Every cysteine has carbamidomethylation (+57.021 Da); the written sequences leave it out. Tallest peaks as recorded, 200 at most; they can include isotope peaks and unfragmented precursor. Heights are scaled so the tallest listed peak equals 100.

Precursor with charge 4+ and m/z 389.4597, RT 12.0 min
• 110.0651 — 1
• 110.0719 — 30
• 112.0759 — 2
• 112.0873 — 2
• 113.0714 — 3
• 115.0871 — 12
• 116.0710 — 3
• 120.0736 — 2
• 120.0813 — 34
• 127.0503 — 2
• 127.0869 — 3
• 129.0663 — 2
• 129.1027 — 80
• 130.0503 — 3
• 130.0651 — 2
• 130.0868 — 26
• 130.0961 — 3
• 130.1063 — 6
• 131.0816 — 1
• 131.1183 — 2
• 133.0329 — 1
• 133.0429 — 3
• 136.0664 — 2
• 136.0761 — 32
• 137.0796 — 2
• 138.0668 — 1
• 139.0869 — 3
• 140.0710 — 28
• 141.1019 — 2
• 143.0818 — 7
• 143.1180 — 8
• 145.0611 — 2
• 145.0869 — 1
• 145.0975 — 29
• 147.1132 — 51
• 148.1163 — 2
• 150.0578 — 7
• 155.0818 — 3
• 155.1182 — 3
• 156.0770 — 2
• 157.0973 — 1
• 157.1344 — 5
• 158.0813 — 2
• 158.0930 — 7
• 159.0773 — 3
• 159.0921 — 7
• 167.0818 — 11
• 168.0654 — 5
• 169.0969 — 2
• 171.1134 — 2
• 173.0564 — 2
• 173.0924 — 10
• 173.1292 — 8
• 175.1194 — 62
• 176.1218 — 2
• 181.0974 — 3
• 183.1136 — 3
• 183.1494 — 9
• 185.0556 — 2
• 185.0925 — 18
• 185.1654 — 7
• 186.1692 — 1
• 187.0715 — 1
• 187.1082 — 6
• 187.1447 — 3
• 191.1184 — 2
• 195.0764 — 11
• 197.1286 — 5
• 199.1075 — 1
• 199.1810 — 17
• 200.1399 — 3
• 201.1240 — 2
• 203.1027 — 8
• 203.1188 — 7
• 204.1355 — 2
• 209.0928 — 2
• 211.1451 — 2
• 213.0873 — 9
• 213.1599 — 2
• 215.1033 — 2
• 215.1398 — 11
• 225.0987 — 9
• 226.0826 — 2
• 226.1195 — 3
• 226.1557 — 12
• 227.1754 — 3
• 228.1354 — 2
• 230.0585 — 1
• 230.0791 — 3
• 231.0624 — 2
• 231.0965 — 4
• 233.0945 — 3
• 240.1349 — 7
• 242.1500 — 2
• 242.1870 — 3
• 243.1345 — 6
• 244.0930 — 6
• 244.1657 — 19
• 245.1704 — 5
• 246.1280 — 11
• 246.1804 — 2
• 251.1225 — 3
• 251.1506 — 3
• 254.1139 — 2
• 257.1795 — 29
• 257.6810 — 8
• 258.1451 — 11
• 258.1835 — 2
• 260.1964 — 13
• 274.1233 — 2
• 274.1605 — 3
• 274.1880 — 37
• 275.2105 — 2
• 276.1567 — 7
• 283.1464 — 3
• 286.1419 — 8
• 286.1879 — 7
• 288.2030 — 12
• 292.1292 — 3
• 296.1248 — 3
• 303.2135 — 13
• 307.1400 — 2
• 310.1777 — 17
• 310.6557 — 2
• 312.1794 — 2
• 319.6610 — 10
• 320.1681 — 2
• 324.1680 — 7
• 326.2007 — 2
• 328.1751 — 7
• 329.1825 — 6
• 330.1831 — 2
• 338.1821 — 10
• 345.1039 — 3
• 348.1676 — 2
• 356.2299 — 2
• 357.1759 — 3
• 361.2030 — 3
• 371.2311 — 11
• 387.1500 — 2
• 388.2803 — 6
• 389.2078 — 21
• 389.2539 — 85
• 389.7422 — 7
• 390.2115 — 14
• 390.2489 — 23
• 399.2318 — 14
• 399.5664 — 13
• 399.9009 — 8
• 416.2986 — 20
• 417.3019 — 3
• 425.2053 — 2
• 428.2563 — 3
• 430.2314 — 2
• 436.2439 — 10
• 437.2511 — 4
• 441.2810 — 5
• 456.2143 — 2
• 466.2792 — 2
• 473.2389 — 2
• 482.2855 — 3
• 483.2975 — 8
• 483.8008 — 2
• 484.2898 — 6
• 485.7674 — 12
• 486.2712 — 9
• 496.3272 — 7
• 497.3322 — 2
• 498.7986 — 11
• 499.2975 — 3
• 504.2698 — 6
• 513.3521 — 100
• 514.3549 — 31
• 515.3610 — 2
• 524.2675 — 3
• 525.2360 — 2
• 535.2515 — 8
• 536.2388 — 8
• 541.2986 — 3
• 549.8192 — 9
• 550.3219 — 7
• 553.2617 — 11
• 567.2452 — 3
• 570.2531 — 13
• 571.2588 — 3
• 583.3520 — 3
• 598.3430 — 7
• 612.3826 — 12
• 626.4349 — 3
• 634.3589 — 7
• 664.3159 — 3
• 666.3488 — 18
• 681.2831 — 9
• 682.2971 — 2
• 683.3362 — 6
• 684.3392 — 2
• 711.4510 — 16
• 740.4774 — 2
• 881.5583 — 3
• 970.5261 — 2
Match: ETEPKDDNLPIKR
Assignment confidence: firm
Competing matches: -
PTMs: none
Formula: C66H111N19O24
Theoretical neutral mass: 1553.8049 Da
Mass error: +3.1 ppm
Matched intensity: 27%
Cleavages seen: 11 of 12
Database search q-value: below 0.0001
Protein's organism: Mus musculus
Precursor neutral mass: 1553.810 Da
Residues the ladder does not order: E1-T2
Fragment annotation:
175.12 → y1
303.21 → y2
416.30 → y3
513.35 → y4
257.18 → y4++
626.43 → y5
740.48 → y6
428.26 → y7++
970.53 → y8
485.77 → y8++
549.82 → y9++
598.34 → y10++
399.23 → y10+++
231.10 → b2
158.09 → y1-NH3
286.19 → y2-NH3
200.14 → y3-NH3++
496.33 → y4-NH3
541.30 → y9-NH3++
213.09 → b2-H2O
682.30 → b6-H2O
203.10 → a2
345.10 → internal-DDN
570.25 → internal-PKDDN
683.34 → internal-PKDDNL
112.09 → imm R-NH3
176.12 → y1 13C
257.68 → y4++ 13C
258.18 → y4++ 13C2
399.57 → y10+++ 13C
399.90 → y10+++ 13C2
417.30 → y3 13C
486.27 → y8++ 13C
497.33 → y4-NH3 13C
514.35 → y4 13C
515.36 → y4 13C2
550.32 → y9++ 13C
571.26 → internal-PKDDN 13C
684.34 → internal-PKDDNL 13C

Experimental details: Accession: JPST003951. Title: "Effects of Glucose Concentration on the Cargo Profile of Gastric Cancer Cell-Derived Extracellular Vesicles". Material from Mus musculus was analysed. EVs isolated from conditioned media of GAN-KP cells; proteins analysed by LC-MS/MS on a Q Exactive and searched against SwissProt Mus musculus. Sample details: strain: GAN-KP gastric cancer cells; material: extracellular vesicles from conditioned medium. Proteolytic enzyme: trypsin. The experiment used Q Exactive as its mass spectrometer.